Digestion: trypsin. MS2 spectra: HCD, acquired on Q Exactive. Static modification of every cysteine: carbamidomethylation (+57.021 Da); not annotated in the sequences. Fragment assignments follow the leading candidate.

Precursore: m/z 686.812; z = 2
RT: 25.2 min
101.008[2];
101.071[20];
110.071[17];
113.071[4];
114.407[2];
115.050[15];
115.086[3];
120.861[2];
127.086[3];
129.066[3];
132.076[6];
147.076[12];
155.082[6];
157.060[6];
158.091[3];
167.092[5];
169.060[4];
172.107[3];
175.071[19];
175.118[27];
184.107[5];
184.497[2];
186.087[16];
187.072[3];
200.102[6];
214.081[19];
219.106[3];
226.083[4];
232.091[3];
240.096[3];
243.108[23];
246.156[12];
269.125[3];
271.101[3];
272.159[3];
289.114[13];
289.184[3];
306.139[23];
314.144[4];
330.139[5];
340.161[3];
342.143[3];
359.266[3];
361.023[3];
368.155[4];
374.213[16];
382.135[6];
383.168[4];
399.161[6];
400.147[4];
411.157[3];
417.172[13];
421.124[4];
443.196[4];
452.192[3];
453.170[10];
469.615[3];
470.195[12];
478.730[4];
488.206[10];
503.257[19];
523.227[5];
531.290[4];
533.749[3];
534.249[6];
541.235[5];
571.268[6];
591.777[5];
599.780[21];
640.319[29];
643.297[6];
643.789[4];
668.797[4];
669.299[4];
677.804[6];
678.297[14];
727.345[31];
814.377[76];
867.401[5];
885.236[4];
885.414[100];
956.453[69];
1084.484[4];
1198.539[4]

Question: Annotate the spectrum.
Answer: 175.118 y1 +R; 246.156 y2 +A; 374.213 y3 +Q; 503.257 y4 +E; 640.319 y5 +H; 727.345 y6 +S; 814.377 y7 +S; 885.414 y8 +A; 956.453 y9 +A; 478.730 y9^2+; 571.268 y11^2+ +GQ; 599.780 y12^2+ +G; 643.297 y13^2+ +S; 175.071 b2 +SS; 232.091 b3 +G; 289.114 b4 +G; 417.172 b5 +Q; 488.206 b6 +A; 158.091 y1-NH3; 867.401 y8-H2O; 533.749 y10-H2O^2+; 534.249 y10-NH3^2+; 157.060 b2-H2O; 214.081 b3-H2O; 271.101 b4-H2O; 399.161 b5-H2O; 400.147 b5-NH3; 470.195 b6-H2O; 541.235 b7-H2O; 147.076 a2; 677.804 p-H2O^2+; 678.297 p-NH3^2+; 115.050 GG internal; 172.107 QA-CO internal; 186.087 GQ internal; 200.102 QA internal; 243.108 GGQ internal; 314.144 GGQA internal; 330.139 SGGQ internal; 383.168 ASSH internal; 101.071 Imm-Q; 110.071 Imm-H

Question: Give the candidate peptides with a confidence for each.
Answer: SSGGQAASSHEQAR - 0.99